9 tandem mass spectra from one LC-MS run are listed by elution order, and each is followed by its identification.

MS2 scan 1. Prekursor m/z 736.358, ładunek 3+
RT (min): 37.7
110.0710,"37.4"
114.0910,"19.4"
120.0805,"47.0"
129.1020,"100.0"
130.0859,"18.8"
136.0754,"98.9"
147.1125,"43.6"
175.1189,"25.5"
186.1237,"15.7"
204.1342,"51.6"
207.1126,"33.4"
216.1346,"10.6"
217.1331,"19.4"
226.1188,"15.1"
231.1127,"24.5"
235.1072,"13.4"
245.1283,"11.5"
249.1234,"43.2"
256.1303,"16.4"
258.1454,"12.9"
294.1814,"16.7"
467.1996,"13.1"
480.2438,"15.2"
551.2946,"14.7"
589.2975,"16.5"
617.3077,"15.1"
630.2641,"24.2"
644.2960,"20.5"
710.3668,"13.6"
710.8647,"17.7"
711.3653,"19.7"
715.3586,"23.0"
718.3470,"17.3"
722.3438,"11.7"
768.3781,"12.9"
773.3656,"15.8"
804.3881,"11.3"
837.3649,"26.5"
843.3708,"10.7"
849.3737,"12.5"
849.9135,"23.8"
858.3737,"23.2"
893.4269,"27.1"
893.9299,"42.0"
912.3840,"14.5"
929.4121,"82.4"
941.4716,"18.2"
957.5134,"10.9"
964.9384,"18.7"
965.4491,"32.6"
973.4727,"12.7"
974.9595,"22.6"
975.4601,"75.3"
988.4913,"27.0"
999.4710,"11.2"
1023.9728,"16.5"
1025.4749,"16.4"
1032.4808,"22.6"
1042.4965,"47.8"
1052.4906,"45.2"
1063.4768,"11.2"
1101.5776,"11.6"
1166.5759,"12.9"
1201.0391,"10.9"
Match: GNGTHYIDAILSKDEM[+15.9949]EIGK
Reliability: confident, 99%
Runners-up: n/a
Ions assigned:
m/z 147.1125: y1
m/z 204.1342: y2
m/z 722.3438: y6
m/z 837.3649: y7
m/z 1052.4906: y9
m/z 467.1996: b5
m/z 630.2641: b6
m/z 858.3737: b8
m/z 929.4121: b9
m/z 1042.4965: b10
m/z 129.1020: y1-H2O
m/z 130.0859: y1-NH3
m/z 186.1237: y2-H2O
m/z 773.3656: y7-CH4SO
m/z 988.4913: y9-CH4SO
m/z 1101.5776: y10-CH4SO
m/z 912.3840: b9-NH3
m/z 1025.4749: b10-NH3
m/z 110.0710: immonium H
m/z 136.0754: immonium Y

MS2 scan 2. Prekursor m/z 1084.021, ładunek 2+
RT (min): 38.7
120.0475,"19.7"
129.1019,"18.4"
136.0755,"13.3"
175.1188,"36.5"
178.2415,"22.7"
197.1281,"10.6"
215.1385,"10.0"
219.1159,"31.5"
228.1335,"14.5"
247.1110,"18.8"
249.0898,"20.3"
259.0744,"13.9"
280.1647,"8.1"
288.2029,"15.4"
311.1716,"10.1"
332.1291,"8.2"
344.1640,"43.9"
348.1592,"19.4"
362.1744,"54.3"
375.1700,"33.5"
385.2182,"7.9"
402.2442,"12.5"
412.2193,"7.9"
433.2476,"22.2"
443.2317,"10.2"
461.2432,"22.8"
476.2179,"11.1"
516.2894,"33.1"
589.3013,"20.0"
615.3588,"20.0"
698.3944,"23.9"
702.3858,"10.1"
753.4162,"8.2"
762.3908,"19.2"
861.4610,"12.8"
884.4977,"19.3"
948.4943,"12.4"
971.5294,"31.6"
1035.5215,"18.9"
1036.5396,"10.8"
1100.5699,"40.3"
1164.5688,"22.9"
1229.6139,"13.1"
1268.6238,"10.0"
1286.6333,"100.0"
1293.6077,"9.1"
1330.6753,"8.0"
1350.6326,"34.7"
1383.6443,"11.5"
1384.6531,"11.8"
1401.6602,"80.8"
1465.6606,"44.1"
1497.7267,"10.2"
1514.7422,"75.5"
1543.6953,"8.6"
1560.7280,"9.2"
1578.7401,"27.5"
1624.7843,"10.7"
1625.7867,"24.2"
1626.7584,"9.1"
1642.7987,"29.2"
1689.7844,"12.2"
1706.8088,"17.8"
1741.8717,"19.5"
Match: LTM[+15.9949]VQLDGEESSVM[+15.9949]VNNLR
Reliability: confident, 99%
Runners-up: n/a
Ions assigned:
m/z 175.1188: y1
m/z 288.2029: y2
m/z 402.2442: y3
m/z 516.2894: y4
m/z 615.3588: y5
m/z 762.3908: y6
m/z 861.4610: y7
m/z 948.4943: y8
m/z 1035.5215: y9
m/z 1164.5688: y10
m/z 1293.6077: y11
m/z 1350.6326: y12
m/z 1465.6606: y13
m/z 1578.7401: y14
m/z 1706.8088: y15
m/z 215.1385: b2
m/z 362.1744: b3
m/z 461.2432: b4
m/z 589.3013: b5
m/z 702.3858: b6
m/z 385.2182: y3-NH3
m/z 698.3944: y6-CH4SO
m/z 884.4977: y8-CH4SO
m/z 971.5294: y9-CH4SO
m/z 1100.5699: y10-CH4SO
m/z 1229.6139: y11-CH4SO
m/z 1286.6333: y12-CH4SO
m/z 1401.6602: y13-CH4SO
m/z 1514.7422: y14-CH4SO
m/z 1560.7280: y14-H2O
m/z 1642.7987: y15-CH4SO
m/z 1689.7844: y15-NH3
m/z 1741.8717: y16-CH4SO
m/z 197.1281: b2-H2O
m/z 344.1640: b3-H2O
m/z 443.2317: b4-H2O
m/z 753.4162: b7-CH4SO
m/z 433.2476: a4
m/z 348.1592: int(TM[+15.9949]V)
m/z 375.1700: int(M[+15.9949]VQ)
m/z 476.2179: int(TM[+15.9949]VQ)

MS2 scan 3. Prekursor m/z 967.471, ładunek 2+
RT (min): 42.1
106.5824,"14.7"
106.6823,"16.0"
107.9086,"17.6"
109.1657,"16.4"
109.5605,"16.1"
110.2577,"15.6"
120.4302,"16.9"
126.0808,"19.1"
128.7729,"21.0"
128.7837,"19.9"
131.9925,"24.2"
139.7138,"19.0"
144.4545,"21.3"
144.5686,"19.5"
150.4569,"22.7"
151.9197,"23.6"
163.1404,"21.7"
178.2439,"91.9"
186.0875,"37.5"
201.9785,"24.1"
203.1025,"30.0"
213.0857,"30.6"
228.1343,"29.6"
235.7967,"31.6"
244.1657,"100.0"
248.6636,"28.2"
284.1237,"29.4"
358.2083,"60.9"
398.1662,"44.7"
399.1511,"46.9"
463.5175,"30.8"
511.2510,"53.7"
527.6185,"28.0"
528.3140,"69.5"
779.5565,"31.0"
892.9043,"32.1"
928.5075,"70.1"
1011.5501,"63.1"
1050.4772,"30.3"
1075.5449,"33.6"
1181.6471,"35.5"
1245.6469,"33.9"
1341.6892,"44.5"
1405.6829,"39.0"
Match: ETANLC[+57.0215]GIM[+15.9949]ASELGLNPK
Reliability: probable, 90%
Runners-up: n/a
Ions assigned:
m/z 244.1657: y2
m/z 358.2083: y3
m/z 528.3140: y5
m/z 928.5075: y9
m/z 1075.5449: y10
m/z 1245.6469: y12
m/z 1405.6829: y13
m/z 1011.5501: y10-CH4SO
m/z 1181.6471: y12-CH4SO
m/z 1341.6892: y13-CH4SO
m/z 213.0857: b2-H2O
m/z 284.1237: b3-H2O
m/z 398.1662: b4-H2O
m/z 399.1511: b4-NH3
m/z 511.2510: b5-H2O
m/z 203.1025: a2
m/z 186.0875: int(AN)
m/z 228.1343: int(NL)

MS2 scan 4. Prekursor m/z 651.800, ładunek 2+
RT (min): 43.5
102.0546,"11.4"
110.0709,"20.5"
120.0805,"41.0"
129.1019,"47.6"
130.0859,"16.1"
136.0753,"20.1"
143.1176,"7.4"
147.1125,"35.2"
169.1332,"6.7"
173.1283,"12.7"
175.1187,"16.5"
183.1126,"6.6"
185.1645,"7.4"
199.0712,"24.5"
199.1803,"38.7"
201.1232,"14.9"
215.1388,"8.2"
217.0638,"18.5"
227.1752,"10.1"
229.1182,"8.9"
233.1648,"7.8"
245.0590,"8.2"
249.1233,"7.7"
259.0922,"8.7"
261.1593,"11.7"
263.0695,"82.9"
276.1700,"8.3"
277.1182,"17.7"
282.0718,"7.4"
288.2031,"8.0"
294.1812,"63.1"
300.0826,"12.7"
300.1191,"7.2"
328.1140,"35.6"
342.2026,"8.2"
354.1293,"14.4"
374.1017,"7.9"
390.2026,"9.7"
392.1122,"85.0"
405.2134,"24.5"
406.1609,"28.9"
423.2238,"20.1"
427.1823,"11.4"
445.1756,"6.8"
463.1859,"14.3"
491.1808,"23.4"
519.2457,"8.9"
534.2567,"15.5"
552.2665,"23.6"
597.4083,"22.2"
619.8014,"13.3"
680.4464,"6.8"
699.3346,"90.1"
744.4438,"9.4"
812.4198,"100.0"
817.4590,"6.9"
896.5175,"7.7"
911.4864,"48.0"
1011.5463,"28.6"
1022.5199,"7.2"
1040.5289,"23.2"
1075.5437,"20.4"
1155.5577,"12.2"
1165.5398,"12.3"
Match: M[+15.9949]DEVIFEEFK
Reliability: confident, 99%
Runners-up: n/a
Ions assigned:
m/z 147.1125: y1
m/z 294.1812: y2
m/z 423.2238: y3
m/z 552.2665: y4
m/z 699.3346: y5
m/z 812.4198: y6
m/z 911.4864: y7
m/z 1040.5289: y8
m/z 1155.5577: y9
m/z 263.0695: b2
m/z 392.1122: b3
m/z 491.1808: b4
m/z 129.1019: y1-H2O
m/z 130.0859: y1-NH3
m/z 276.1700: y2-H2O
m/z 405.2134: y3-H2O
m/z 534.2567: y4-H2O
m/z 1022.5199: y8-H2O
m/z 199.0712: b2-CH4SO
m/z 245.0590: b2-H2O
m/z 328.1140: b3-CH4SO
m/z 374.1017: b3-H2O
m/z 427.1823: b4-CH4SO
m/z 463.1859: a4
m/z 619.8014: precursor-CH4SO^2+
m/z 201.1232: int(EV-CO)
m/z 229.1182: int(EV)
m/z 233.1648: int(IF-CO)
m/z 249.1233: int(FE-CO)
m/z 259.0922: int(EE)
m/z 261.1593: int(IF)
m/z 277.1182: int(FE)
m/z 342.2026: int(EVI)
m/z 390.2026: int(IFE)
m/z 406.1609: int(FEE)
m/z 519.2457: int(IFEE)
m/z 102.0546: immonium E
m/z 120.0805: immonium F

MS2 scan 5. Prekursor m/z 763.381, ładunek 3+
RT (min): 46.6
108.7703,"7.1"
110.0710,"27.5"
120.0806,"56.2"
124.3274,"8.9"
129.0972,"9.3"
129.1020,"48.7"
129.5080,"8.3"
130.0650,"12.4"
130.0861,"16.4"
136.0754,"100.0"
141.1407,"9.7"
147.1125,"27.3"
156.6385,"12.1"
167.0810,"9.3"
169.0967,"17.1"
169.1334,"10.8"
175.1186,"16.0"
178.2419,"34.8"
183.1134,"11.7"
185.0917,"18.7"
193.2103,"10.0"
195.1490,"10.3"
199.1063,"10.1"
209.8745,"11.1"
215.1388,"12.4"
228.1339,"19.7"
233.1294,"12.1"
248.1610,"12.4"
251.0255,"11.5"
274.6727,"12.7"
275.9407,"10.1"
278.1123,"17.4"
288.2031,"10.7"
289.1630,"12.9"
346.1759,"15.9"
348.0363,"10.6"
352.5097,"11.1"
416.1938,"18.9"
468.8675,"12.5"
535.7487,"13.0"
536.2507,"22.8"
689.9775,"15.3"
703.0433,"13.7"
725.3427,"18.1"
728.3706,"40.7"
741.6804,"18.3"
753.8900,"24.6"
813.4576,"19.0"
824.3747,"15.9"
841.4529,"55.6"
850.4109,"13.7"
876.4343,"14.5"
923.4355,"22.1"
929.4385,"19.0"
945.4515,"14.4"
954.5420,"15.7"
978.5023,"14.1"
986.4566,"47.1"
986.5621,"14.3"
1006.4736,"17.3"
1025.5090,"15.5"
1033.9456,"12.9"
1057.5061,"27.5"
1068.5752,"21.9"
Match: RNESLGALINYAGGFAGDAYTK
Reliability: probable, 90%
Runners-up: n/a
Ions assigned:
m/z 147.1125: y1
m/z 248.1610: y2
m/z 725.3427: y7
m/z 929.4385: y9
m/z 986.4566: y10
m/z 1057.5061: y11
m/z 728.3706: b7
m/z 841.4529: b8
m/z 954.5420: b9
m/z 1068.5752: b10
m/z 129.1020: y1-H2O
m/z 130.0861: y1-NH3
m/z 813.4576: a8
m/z 120.0806: immonium F
m/z 136.0754: immonium Y

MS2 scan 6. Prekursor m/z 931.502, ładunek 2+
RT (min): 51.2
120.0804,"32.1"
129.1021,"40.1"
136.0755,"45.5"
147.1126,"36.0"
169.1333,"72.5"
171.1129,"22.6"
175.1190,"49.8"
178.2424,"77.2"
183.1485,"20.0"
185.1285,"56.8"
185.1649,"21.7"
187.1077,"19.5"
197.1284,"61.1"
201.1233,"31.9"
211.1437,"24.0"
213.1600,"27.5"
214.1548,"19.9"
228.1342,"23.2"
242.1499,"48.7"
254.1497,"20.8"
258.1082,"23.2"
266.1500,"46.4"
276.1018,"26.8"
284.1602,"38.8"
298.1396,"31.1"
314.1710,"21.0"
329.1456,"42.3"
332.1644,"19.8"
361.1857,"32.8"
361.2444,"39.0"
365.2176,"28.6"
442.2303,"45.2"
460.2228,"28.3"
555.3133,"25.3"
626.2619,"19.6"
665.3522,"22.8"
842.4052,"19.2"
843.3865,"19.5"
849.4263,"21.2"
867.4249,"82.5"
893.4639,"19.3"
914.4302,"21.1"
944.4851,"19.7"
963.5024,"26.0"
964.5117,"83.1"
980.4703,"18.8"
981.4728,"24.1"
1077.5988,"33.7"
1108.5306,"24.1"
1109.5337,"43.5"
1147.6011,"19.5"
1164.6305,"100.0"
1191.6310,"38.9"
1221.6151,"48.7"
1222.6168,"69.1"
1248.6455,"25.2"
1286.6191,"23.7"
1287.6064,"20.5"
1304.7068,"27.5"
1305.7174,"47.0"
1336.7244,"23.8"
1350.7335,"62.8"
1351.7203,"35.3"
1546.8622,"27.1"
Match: DSLPVSVSLNSGTMLTIK
Reliability: probable, 90%
Runners-up: n/a
Ions assigned:
m/z 147.1126: y1
m/z 361.2444: y3
m/z 964.5117: y9
m/z 1077.5988: y10
m/z 1164.6305: y11
m/z 1350.7335: y13
m/z 1546.8622: y15
m/z 129.1021: y1-H2O
m/z 1147.6011: y11-NH3
m/z 298.1396: b3-H2O

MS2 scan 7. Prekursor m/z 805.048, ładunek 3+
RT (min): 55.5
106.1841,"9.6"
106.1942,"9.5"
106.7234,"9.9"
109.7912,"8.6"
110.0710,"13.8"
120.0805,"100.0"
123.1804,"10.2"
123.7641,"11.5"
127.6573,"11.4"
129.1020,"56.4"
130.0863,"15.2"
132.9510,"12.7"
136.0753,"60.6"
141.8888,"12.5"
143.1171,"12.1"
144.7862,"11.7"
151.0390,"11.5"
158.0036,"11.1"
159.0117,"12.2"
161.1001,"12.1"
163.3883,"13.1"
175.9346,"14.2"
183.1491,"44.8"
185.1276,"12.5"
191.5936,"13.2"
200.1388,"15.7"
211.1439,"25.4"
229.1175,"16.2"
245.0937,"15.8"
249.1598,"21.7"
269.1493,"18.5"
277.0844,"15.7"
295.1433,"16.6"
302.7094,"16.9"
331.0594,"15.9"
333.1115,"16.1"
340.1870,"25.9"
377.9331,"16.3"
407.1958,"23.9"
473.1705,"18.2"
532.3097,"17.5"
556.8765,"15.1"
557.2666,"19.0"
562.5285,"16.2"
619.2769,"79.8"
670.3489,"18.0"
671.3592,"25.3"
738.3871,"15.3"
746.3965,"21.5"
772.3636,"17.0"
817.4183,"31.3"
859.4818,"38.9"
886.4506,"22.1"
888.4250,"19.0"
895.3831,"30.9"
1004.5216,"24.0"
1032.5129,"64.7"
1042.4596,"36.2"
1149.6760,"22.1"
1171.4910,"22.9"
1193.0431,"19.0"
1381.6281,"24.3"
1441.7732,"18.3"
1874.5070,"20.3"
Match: GDRLDLFSQPLEFFEPDMEK
Reliability: probable, 90%
Runners-up: n/a
Ions assigned:
m/z 407.1958: y3
m/z 619.2769: y5
m/z 895.3831: y7
m/z 1042.4596: y8
m/z 1171.4910: y9
m/z 1381.6281: y11
m/z 557.2666: b5
m/z 670.3489: b6
m/z 817.4183: b7
m/z 1032.5129: b9
m/z 129.1020: y1-H2O
m/z 130.0863: y1-NH3
m/z 886.4506: b8-H2O
m/z 340.1870: int(PLE)
m/z 473.1705: int(EPDM)
m/z 120.0805: immonium F

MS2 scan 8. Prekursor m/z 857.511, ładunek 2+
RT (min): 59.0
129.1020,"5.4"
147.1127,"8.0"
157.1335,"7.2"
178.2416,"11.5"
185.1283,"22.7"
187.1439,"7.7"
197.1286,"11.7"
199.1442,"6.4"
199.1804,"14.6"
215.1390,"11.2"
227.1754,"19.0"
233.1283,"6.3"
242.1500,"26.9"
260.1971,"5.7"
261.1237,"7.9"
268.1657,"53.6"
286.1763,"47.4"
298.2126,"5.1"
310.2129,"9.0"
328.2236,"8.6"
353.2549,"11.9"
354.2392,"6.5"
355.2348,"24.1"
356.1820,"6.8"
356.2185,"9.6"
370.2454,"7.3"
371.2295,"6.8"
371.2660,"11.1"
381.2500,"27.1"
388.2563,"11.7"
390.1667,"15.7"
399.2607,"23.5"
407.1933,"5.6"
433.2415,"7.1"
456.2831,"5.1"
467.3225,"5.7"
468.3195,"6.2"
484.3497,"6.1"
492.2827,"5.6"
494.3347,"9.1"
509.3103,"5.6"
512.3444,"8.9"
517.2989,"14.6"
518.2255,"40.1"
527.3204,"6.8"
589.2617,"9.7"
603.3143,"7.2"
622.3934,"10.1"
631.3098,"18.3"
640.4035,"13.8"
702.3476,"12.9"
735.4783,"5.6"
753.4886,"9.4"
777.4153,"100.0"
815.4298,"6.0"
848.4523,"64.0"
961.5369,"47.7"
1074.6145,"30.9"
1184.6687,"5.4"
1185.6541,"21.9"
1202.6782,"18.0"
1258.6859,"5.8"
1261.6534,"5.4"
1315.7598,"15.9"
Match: IATLLQLLAPYEQIK
Reliability: confident, 99%
Runners-up: n/a
Ions assigned:
m/z 147.1127: y1
m/z 260.1971: y2
m/z 388.2563: y3
m/z 517.2989: y4
m/z 777.4153: y6
m/z 848.4523: y7
m/z 961.5369: y8
m/z 1074.6145: y9
m/z 1202.6782: y10
m/z 1315.7598: y11
m/z 185.1283: b2
m/z 286.1763: b3
m/z 399.2607: b4
m/z 512.3444: b5
m/z 640.4035: b6
m/z 753.4886: b7
m/z 129.1020: y1-H2O
m/z 370.2454: y3-H2O
m/z 371.2295: y3-NH3
m/z 1184.6687: y10-H2O
m/z 1185.6541: y10-NH3
m/z 268.1657: b3-H2O
m/z 381.2500: b4-H2O
m/z 494.3347: b5-H2O
m/z 622.3934: b6-H2O
m/z 735.4783: b7-H2O
m/z 157.1335: a2
m/z 371.2660: a4
m/z 484.3497: a5
m/z 187.1439: int(TL-CO)
m/z 197.1286: int(TL-H2O)
m/z 199.1804: int(LL-CO)
m/z 215.1390: int(TL)
m/z 227.1754: int(LL)
m/z 233.1283: int(PY-CO)
m/z 242.1500: int(LQ)
m/z 261.1237: int(PY)
m/z 298.2126: int(LLA)
m/z 310.2129: int(TLL-H2O)
m/z 328.2236: int(TLL)
m/z 355.2348: int(LLQ)
m/z 390.1667: int(PYE)
m/z 456.2831: int(TLLQ)
m/z 468.3195: int(LLQL)
m/z 518.2255: int(PYEQ)
m/z 631.3098: int(PYEQI)

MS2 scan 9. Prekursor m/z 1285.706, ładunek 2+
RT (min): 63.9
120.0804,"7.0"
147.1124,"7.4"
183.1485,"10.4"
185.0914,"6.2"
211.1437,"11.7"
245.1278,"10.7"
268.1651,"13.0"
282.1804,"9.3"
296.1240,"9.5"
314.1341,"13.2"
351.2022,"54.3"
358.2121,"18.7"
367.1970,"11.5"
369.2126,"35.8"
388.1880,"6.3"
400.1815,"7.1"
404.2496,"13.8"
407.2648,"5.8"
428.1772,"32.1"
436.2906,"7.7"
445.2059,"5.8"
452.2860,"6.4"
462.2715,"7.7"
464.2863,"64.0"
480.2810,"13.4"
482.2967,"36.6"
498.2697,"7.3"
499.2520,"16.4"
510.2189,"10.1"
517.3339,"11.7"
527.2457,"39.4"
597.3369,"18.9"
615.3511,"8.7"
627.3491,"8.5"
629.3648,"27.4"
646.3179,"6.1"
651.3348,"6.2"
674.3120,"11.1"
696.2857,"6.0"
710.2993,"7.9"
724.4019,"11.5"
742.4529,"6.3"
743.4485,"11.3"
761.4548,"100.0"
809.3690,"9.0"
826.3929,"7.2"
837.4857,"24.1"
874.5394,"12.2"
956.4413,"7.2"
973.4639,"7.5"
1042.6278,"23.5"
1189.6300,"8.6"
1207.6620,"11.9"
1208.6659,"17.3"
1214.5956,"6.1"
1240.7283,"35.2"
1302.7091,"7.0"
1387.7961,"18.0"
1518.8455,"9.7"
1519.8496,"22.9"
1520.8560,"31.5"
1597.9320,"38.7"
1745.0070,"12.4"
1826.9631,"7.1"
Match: GELPSENVFPIFPTPAIPFIGTVK
Reliability: probable, 90%
Runners-up: n/a
Ions assigned:
m/z 147.1124: y1
m/z 404.2496: y4
m/z 517.3339: y5
m/z 761.4548: y7
m/z 874.5394: y8
m/z 1042.6278: y10
m/z 1240.7283: y12
m/z 1387.7961: y13
m/z 1597.9320: y15
m/z 1745.0070: y16
m/z 826.3929: b8
m/z 973.4639: b9
m/z 743.4485: y7-H2O
m/z 710.2993: b7-NH3
m/z 809.3690: b8-NH3
m/z 956.4413: b9-NH3
m/z 282.1804: int(PAI)
m/z 296.1240: int(PSE-H2O)
m/z 314.1341: int(PSE)
m/z 358.2121: int(FPI)
m/z 367.1970: int(PTPA)
m/z 428.1772: int(PSEN)
m/z 480.2810: int(PTPAI)
m/z 527.2457: int(PSENV)
m/z 615.3511: int(PFIGTV)
m/z 674.3120: int(PSENVF)
m/z 120.0804: immonium F

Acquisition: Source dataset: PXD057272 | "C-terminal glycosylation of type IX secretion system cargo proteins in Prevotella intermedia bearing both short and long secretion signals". The specimen is from Prevotella intermedia ATCC 25611 = DSM 20706. Sample conditions: strain: ATCC 25611; medium: brain-heart infusion and tryptic soy broth with hemin, vitamin K and cysteine; time: 24 h growth. Peptides were generated by digestion with trypsin. What were the spectra measured on? Orbitrap Fusion Lumos.